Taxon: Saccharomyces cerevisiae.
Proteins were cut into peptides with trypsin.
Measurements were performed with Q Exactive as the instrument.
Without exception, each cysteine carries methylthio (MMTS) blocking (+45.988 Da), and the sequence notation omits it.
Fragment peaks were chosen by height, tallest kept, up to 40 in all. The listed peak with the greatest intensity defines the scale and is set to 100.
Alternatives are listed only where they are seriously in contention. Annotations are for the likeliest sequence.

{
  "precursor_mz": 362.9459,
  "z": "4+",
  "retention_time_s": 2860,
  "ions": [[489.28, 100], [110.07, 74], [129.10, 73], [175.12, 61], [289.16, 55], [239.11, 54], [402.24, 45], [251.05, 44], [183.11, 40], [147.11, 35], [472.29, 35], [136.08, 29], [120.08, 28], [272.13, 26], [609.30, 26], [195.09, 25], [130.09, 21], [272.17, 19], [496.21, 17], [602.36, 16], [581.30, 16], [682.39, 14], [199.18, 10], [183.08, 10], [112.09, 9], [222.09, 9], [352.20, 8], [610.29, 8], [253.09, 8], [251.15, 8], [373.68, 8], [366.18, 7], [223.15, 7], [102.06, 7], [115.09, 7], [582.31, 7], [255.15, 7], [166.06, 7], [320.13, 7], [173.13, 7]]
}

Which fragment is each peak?
110.07 is Imm-H, 112.09 is Imm-R-NH3, 175.12 is y1, 223.15 is HL-CO internal, 239.11 is b2, 251.15 is HL internal, 253.09 is DH internal, 272.13 is y2-NH3, 289.16 is y2, 352.20 is b3, 366.18 is HLD internal, 402.24 is y3, 489.28 is y4, 496.21 is DKDH internal, 602.36 is y5

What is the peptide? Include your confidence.
THLDKDHLSLNR (99%)